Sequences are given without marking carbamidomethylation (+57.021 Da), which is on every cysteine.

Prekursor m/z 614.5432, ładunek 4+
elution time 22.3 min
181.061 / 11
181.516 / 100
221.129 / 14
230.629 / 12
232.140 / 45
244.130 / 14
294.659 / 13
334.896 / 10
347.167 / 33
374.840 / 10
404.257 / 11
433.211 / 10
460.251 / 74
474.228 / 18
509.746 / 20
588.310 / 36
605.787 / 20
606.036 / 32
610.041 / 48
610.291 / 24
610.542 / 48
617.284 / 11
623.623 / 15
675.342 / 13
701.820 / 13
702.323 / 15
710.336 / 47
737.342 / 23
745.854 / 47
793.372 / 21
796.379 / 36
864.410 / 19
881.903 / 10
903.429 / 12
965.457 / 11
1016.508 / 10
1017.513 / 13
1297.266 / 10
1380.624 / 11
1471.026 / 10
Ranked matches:
1. FTTKEDAATACDKLNNSQIDGR - confident, 99%
Modified residues: only the fixed ones
Molecular formula: C100H163N31O39S
Explained intensity: 71%
Bond coverage: 11 of 21
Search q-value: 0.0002
Source protein: Putative nucleic acid binding protein (Nab1, Q8GV23)
Protein positions: 216-237
Explained peaks:
181.061 / 11 ?
181.516 / 100 ?
221.129 / 14 a2
230.629 / 12 y4(2+)
232.140 / 45 y2
244.130 / 14 int. DK
294.659 / 13 y5(2+)
334.896 / 10 ?
347.167 / 33 y3
374.840 / 10 ?
404.257 / 11 ?
433.211 / 10 ?
460.251 / 74 y4
474.228 / 18 b9-H2O(2+)
509.746 / 20 b10-H2O(2+)
588.310 / 36 y5
605.787 / 20 ?
606.036 / 32 ?
610.041 / 48 prec-H2O(4+)
610.291 / 24 prec-NH3(4+)
610.542 / 48 prec-NH3(4+) isotope
617.284 / 11 ?
623.623 / 15 ?
675.342 / 13 y6
701.820 / 13 y12-NH3(2+)
702.323 / 15 y12-NH3(2+) isotope
710.336 / 47 y12(2+)
737.342 / 23 y13-NH3(2+)
745.854 / 47 y13(2+)
793.372 / 21 b7
796.379 / 36 y14(2+)
864.410 / 19 b8
881.903 / 10 b16-H2O(2+)
903.429 / 12 y8
965.457 / 11 b9
1016.508 / 10 y9
1017.513 / 13 ?
1297.266 / 10 ?
1380.624 / 11 ?
1471.026 / 10 ?

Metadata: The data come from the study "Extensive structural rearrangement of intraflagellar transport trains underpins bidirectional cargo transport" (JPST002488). The biological source of the sample is Chlamydomonas reinhardtii. The sample: strain: CC-4422 (dhc1b-3, mt+); genotype: dhc1b-3 temperature-sensitive dynein-2 heavy chain mutant; material: cilia; treatment: 34 °C for 10 hours, in situ DSSO cross-linking; medium: Tris-acetate-phosphate (TAP); extract: DSSO cross-linked peptides, size exclusion chromatography fraction; fraction: SEC C4. Digestion was done with trypsin. The data come from Orbitrap Eclipse.